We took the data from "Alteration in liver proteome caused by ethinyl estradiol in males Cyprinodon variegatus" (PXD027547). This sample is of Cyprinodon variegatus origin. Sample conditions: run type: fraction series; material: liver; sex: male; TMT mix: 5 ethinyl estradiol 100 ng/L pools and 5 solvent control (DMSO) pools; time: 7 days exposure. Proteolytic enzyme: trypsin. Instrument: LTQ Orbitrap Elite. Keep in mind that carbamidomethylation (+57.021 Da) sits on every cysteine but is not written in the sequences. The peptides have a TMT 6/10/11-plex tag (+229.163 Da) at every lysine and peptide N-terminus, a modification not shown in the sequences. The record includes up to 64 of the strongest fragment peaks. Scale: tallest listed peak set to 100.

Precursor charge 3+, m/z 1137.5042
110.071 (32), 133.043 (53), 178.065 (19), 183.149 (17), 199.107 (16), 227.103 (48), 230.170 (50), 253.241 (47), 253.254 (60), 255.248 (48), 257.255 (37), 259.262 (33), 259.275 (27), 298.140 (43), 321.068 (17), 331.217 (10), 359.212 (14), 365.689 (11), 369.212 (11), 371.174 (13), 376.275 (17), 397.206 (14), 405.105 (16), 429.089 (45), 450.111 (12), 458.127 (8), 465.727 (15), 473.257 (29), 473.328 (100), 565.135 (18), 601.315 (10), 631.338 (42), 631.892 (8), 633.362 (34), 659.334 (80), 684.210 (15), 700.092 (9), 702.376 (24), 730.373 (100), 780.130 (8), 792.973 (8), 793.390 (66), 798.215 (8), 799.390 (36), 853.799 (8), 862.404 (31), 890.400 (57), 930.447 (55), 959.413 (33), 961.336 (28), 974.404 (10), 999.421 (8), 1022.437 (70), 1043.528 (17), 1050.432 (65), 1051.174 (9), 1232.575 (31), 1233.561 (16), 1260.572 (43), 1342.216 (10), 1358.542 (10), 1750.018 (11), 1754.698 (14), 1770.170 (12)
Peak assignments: 376.275 y1, 473.328 y2, 633.362 y3, 793.390 y4, 930.447 y5, 465.727 y5^2, 1043.528 y6, 359.212 b1, 473.257 b3, 659.334 b4, 730.373 b5, 890.400 b6, 1050.432 b7, 1260.572 b9, 331.217 a1, 631.338 a4, 702.376 a5, 862.404 a6, 1022.437 a7, 1232.575 a9, 199.107 internal PE-CO, 227.103 internal PE, 298.140 internal PEA, 321.068 internal CC, 371.174 internal CPL, 397.206 internal PEAV, 405.105 internal CED, 450.111 internal CCE, 458.127 internal HCC, 565.135 internal CCED, 110.071 H immonium, 133.043 C(cam) immonium, 230.170 whole tag
Sequence: EGGWACCPLPEAVCCEDFIHCCPK
Posterior probability: 99%
Alternatives: none close
Modifications: only the fixed ones
Precursor mass error: +0.6 ppm
Share of listed intensity explained: 66%
Cleavages seen: 13 of 23
Source protein: Granulins domain-containing protein (A0A3Q2D378)
Protein positions: 23-46
Protein's organism: Cyprinodon variegatus